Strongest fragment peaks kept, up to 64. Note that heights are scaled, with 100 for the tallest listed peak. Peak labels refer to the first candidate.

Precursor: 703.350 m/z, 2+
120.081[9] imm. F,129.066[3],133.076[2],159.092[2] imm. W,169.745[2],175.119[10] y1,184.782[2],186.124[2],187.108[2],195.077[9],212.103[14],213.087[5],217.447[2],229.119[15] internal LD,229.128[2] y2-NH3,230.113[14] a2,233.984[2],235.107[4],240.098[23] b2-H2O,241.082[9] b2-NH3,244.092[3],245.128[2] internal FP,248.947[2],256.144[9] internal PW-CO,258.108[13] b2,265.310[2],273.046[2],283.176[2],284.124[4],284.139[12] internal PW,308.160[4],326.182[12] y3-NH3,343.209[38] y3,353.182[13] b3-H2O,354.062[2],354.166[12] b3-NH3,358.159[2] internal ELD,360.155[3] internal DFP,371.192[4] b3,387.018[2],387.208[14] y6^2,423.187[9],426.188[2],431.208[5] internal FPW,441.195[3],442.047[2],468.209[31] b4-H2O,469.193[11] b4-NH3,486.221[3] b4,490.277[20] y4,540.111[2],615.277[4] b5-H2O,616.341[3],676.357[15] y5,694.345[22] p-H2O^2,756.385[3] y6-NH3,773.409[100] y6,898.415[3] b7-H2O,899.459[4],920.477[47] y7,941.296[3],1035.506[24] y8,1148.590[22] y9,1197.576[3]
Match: QELDFPWFPAR
Estimated confidence: 0.99
Close rivals: none
Calculated monoisotopic mass: 1404.6826 Da
Bonds covered: 8 of 10
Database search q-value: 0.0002
Taxon: Candidatus Thiodictyon
Order not fixed by the main ion series: Q1-E2, P9-A10

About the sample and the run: The sample was sourced from Candidatus Thiodictyon syntrophicum str. Cad16. The sample: strain: Cad16T; genome: GCA_002813775.1; material: cells from in situ dialysis bag culture; medium: autotrophic Pfennig's medium II; setting: Lake Cadagno chemocline, in situ. For digestion, trypsin was used. Instrument: Q Exactive, HCD.